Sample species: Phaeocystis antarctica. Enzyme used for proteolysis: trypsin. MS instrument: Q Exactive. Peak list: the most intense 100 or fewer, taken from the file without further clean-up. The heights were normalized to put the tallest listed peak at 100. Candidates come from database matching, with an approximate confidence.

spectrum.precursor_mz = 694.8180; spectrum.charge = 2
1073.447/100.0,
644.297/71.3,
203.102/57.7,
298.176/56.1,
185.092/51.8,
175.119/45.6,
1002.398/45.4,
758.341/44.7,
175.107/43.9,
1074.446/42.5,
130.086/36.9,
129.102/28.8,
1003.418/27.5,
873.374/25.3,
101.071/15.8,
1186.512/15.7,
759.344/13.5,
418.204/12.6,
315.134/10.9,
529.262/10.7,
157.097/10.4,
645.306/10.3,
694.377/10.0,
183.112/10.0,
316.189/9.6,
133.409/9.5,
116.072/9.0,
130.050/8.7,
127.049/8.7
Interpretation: TTIAEDNPENER (confidence 99%)
Modifications: none
Chemical formula: C55H89N17O25
Monoisotopic mass: 1387.6216 Da
Protein: peptidylprolyl isomerase (PANT1444_LOCUS13238, A0A7S0EVA3)
Location: 160-171
Residues whose order the peaks leave open: P8-E9, N10-E11
Interpreted peaks: y1 +R = 175.119, y3 +NE = 418.204, y5 +PE = 644.297, y6 +N = 758.341, y7 +D = 873.374, y8 +E = 1002.398, y9 +A = 1073.447, b2 +TT = 203.102, b3 +I = 316.189, b2-H2O = 185.092, b3-H2O = 298.176, a2 = 175.107, y5 isotope = 645.306, y6 isotope = 759.344, y9 isotope = 1074.446